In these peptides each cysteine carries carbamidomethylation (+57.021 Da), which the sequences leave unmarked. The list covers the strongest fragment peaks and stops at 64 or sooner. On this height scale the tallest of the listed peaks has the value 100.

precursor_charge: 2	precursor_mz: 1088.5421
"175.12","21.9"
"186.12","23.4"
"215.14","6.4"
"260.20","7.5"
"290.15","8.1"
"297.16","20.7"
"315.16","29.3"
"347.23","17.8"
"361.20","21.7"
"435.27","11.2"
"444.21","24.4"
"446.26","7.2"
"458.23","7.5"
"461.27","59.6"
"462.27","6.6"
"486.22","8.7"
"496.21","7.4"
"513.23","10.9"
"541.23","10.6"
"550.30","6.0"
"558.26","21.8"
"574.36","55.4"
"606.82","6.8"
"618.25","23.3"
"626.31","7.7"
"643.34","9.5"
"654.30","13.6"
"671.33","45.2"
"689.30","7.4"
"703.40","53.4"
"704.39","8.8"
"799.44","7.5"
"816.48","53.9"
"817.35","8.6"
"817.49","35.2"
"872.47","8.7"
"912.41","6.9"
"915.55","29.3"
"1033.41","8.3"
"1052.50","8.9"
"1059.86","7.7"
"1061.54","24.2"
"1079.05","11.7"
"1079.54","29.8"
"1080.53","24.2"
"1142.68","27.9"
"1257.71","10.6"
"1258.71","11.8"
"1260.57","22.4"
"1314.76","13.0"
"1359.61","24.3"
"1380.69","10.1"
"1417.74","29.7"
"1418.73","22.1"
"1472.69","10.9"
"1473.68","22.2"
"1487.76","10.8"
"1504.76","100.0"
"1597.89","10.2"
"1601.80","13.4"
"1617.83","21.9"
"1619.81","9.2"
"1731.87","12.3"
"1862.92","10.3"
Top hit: GKEENISCDNLVLEINSLK with an M+1 precursor [90%]
PTMs: only the fixed ones | Explained intensity: 68% | Bond coverage: 15 of 18
Fragment annotation:
ion	m/z
b2	186.12
y2	260.20
b3-H2O	297.16
b3	315.16
y3	347.23
b4	444.21
y4	461.27
b5-NH3	541.23
b5	558.26
y5	574.36
a6	643.34
b6-NH3	654.30
b6	671.33
y6	703.40
y7-NH3	799.44
y7	816.48
y8	915.55
b9	1033.41
p-H2O 2+	1079.05
p-NH3 2+	1079.54
y10	1142.68
y11	1257.71
y11 M+1	1258.71
b11	1260.57
b12	1359.61
y12	1417.74
b13	1472.69
b13 M+1	1473.68
y13-NH3	1487.76
y13	1504.76
y14	1617.83
y15	1731.87

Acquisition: Organism(s): Homo sapiens. Sample details: run type: fraction series; strain: MHCC97H; material: cells; health: hepatocellular carcinoma; method: Q Exactive, data-dependent LC-MS/MS; fraction: fraction 3. The peptide ions were fragmented by HCD.